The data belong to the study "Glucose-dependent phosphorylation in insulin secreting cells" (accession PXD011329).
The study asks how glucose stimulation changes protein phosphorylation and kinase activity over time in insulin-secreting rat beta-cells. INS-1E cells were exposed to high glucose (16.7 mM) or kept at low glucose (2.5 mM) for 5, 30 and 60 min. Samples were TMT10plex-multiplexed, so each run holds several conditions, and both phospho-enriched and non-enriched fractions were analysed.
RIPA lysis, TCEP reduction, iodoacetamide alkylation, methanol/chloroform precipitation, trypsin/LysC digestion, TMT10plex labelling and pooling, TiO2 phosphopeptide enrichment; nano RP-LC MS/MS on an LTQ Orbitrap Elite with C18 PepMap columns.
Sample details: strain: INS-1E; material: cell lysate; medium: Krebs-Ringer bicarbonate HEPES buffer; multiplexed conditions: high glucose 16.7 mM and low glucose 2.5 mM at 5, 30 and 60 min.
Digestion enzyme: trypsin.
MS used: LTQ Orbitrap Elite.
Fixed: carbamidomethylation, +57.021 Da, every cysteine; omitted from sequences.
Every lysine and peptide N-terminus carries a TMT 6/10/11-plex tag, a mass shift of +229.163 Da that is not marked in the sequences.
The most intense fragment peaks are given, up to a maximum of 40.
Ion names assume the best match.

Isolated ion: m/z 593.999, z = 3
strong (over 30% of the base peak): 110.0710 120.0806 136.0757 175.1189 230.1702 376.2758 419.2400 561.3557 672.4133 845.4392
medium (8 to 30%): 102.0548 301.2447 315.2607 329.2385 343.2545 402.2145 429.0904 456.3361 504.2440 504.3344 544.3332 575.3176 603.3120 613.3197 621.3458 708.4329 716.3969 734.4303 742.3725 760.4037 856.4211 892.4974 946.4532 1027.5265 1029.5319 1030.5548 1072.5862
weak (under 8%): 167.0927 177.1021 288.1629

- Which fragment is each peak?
  y1 376.28, y2 504.33, y3 561.36, b2 504.24, b3 603.31, b4 716.40, b5 845.44, y3-17 544.33, a3 575.32, imm E 102.05, imm F 120.08, whole tag 230.17

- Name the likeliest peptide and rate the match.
  NCVIELNFGQK
ID confidence: 99%
Runners-up: none found

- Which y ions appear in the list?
  y1, y2 and y3.

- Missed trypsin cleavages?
  No.